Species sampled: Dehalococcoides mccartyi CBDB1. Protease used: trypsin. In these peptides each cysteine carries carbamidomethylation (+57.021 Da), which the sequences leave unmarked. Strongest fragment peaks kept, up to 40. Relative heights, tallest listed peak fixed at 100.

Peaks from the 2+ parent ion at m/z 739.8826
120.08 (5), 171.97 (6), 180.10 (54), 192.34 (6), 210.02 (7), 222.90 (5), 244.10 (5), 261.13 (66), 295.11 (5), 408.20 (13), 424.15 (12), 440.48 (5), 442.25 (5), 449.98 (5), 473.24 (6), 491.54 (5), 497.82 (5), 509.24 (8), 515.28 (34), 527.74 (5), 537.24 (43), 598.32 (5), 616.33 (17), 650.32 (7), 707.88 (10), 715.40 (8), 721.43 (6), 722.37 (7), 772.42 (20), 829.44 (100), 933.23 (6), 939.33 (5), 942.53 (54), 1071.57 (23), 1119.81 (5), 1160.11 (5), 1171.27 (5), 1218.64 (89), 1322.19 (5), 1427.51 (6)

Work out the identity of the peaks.
- 515.28: y5
- 616.33: y6
- 715.40: y7
- 772.42: y8
- 829.44: y9
- 942.53: y10
- 1071.57: y11
- 1218.64: y12
- 261.13: b2
- 408.20: b3
- 537.24: b4
- 650.32: b5
- 598.32: y6-H2O
- 473.24: b4-CH4SO
- 509.24: a4
- 707.88: p-CH4SO²⁺
- 295.11: int(M[Oxidation]F)
- 424.15: int(M[Oxidation]FE)
- 120.08: imm F

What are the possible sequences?
IM[Oxidation]FEIGGVTPEAAK (confident)

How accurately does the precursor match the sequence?
Referenced to the computed m/z of 739.8816, the error is +1.3 ppm.

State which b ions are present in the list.
b2, b3, b4 and b5.

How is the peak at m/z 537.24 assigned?
m/z 537.24 is b4: the first 4 residues (IMFE), charge 1+.